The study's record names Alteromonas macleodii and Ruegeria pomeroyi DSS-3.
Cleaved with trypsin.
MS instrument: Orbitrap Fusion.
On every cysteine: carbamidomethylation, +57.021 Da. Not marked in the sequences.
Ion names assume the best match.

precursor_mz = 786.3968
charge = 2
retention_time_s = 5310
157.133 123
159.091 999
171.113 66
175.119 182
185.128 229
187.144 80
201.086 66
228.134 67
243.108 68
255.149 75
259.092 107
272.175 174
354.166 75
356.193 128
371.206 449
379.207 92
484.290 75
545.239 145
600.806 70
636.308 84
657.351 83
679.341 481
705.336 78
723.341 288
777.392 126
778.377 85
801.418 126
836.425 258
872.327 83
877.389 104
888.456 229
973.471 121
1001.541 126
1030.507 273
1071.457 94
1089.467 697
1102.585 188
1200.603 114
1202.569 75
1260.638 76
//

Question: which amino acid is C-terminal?
Arginine [R].

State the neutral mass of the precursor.
(m/z − 1.00728) × 2 = 1570.779 Da.

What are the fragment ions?
175.119 y1 +R; 379.207 y3 +FG; 636.308 y6 +GAE; 723.341 y7 +S; 836.425 y8 +L; 973.471 y9 +H; 1030.507 y10 +G; 1200.603 y12 +GL; 600.806 y12++; 657.351 y13++ +L; 259.092 b2 +EE; 705.336 y7-H2O; 354.166 b3-H2O; 777.392 precursor-H2O++; 228.134 internal-GLG

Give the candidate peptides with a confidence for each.
#1 EELGLGHLSGAEFGR, probability 0.99

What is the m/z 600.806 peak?
m/z 600.806 represents y12++, namely the last 12 residues (GLGHLSGAEFGR), charge 2+.